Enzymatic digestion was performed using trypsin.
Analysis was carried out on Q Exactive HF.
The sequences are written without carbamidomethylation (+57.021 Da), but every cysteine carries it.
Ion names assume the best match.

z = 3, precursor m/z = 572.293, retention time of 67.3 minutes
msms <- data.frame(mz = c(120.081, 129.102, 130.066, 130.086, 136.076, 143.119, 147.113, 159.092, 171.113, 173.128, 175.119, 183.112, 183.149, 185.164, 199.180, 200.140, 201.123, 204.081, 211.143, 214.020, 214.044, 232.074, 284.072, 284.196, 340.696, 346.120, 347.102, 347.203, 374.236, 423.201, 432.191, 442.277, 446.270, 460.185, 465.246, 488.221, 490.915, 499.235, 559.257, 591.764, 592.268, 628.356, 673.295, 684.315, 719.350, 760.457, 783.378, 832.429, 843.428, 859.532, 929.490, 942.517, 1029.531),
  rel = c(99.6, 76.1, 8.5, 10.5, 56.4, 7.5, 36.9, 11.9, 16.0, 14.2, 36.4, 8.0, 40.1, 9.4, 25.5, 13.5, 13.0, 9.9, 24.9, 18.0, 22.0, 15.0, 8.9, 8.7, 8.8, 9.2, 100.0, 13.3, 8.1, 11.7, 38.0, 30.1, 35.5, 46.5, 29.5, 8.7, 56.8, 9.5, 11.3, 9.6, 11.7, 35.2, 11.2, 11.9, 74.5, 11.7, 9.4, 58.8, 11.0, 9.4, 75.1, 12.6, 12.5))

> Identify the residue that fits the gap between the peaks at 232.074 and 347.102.
The peaks are 115.028 apart, matching aspartate (D) with residue mass 115.027.

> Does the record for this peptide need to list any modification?
None.

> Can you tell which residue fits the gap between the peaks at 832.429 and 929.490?
The residue matching the gap of 97.061 is proline (P), residue mass 97.053.

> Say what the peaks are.
- 147.113: y1 +K
- 374.236: y3 +QV
- 719.350: y6 +GCQ
- 832.429: y7 +L
- 929.490: y8 +P
- 465.246: y8²⁺
- 232.074: b2 +CA
- 347.102: b3 +D
- 460.185: b4 +I
- 559.257: b5 +V
- 673.295: b6 +N
- 129.102: y1-H2O
- 130.086: y1-NH3
- 204.081: a2
- 432.191: a4
- 346.120: int GCQ
- 684.315: int PLGCQQ

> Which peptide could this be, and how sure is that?
CADIVNLPLGCQQVK
Estimated probability: 0.99
Also possible: none close

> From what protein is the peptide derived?
Uncharacterized protein (DPMN_176532, A0A9D4E9N2), residues 1263 to 1277.